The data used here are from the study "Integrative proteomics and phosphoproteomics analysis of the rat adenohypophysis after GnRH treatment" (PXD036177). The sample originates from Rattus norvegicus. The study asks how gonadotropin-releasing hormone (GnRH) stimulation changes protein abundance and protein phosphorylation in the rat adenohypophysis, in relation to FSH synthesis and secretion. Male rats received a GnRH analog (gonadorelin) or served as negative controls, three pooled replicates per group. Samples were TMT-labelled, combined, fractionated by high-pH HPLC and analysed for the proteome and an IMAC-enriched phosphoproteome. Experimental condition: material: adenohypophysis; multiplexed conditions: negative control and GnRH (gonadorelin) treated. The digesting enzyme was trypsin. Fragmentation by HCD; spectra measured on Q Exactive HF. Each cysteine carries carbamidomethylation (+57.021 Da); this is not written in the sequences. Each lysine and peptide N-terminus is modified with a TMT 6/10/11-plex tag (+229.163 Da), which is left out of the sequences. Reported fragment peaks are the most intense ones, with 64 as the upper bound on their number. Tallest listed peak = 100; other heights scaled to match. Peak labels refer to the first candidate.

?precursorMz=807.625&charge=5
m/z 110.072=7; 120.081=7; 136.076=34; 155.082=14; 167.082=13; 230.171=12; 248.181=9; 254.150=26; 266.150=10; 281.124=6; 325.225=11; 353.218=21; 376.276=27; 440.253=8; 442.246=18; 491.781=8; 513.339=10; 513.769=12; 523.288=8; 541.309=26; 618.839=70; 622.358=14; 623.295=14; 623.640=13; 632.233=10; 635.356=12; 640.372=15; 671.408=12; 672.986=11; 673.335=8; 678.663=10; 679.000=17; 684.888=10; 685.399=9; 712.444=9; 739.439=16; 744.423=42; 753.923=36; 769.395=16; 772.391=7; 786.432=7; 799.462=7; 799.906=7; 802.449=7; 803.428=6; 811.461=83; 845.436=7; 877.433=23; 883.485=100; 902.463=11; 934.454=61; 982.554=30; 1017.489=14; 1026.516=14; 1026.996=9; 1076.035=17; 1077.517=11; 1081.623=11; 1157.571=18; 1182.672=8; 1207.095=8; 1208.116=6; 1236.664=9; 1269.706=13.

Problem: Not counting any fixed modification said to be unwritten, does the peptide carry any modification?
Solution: Yes. To be listed: oxidation on M11.

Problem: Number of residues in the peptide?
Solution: Residue count: 33.

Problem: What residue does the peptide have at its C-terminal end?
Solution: Residue: lysine (K).

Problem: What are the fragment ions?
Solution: 883.49 is y6; 811.46 is y14^2; 618.84 is b8^2; 934.45 is b14^2; 753.92 is y13-18^2; 136.08 is imm Y; 982.55 is y7; 376.28 is y1; 254.15 is int(VPG); 877.43 is b13^2; 353.22 is int(VPGV); 1157.57 is b18^2; 442.25 is y6^2; 1076.04 is b17^2; 769.40 is b11^2; 1017.49 is b16-18^2; 155.08 is int(PG); 1269.71 is y10; 635.36 is y10^2; 230.17 is intact tag; 513.77 is b6^2; 671.41 is y4; 1081.62 is y8; 513.34 is y2; 632.23 is int(PGM(+15.99)SEN); 684.89 is y11^2; 1236.66 is b8; 491.78 is y7^2; 1207.10 is b19^2; 1182.67 is y9; 440.25 is int(PGVVS); 786.43 is y5; 110.07 is imm H; 802.45 is y14-18^2

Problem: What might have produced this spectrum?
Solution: RPHDYQPLPGM(+15.99)SENPSVYVPGVVSTVVPDSAHK
How sure: high, 99%

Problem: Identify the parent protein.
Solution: Splicing factor U2AF subunit (U2af2, F2Z3T9), residues 228 to 260.

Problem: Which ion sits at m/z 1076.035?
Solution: m/z 1076.035 is due to b17^2, that is, the first 17 residues (RPHDYQPLPGMSENPSV), charge 2+.

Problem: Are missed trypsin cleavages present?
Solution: No site was missed.

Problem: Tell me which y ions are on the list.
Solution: y1, y2, y4, y5, y6, y7, y8, y9, y10, y11 and y14.